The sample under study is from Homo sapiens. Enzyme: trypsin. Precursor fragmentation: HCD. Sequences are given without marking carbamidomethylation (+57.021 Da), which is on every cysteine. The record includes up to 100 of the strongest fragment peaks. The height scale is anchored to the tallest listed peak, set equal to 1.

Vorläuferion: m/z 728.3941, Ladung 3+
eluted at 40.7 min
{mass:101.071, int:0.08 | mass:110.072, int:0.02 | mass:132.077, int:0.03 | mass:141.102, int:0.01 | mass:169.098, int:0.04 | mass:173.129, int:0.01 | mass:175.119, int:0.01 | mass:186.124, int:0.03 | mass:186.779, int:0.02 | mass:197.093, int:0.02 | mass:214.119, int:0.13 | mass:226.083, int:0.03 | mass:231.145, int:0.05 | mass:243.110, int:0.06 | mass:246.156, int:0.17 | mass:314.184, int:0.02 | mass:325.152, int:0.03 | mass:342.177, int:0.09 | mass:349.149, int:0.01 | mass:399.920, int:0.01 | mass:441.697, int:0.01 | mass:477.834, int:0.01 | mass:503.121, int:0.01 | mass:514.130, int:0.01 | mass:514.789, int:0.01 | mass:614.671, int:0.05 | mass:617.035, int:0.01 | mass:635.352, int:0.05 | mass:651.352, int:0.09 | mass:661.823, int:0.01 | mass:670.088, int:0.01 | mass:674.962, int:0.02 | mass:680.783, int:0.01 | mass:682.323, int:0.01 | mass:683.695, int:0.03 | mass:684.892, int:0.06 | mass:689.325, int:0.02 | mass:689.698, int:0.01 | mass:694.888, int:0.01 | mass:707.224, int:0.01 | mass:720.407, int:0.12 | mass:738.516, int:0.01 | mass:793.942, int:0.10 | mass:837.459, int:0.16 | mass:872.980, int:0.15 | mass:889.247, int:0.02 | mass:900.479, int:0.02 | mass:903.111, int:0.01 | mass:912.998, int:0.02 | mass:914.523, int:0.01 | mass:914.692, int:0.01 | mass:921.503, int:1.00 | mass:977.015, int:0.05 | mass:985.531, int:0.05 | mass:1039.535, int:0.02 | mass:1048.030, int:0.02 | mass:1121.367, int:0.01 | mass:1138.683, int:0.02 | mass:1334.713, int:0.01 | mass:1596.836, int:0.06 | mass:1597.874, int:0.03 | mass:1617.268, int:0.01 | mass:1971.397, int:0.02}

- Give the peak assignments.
  y18^2 at 921.503, y2 at 246.156, y16^2 at 837.459, y17^2 at 872.980, b2 at 214.119, y14^2 at 720.407, y15^2 at 793.942, b3 at 342.177, imm Q at 101.071, y13^2 at 684.892, NQ internal at 243.110, y19-17^2 at 977.015, y18^3 at 614.671, y19^2 at 985.531, y12^2 at 635.352, PA internal at 169.098, b3-17 at 325.152, a2 at 186.124, b2-17 at 197.093, y18-17^2 at 912.998, a3 at 314.184, y9 at 914.523, y1 at 175.119, y10^2 at 514.789, PA-28 internal at 141.102

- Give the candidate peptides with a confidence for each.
  VNQPASFAVQLNGARGVIDAR
Confidence: 0.99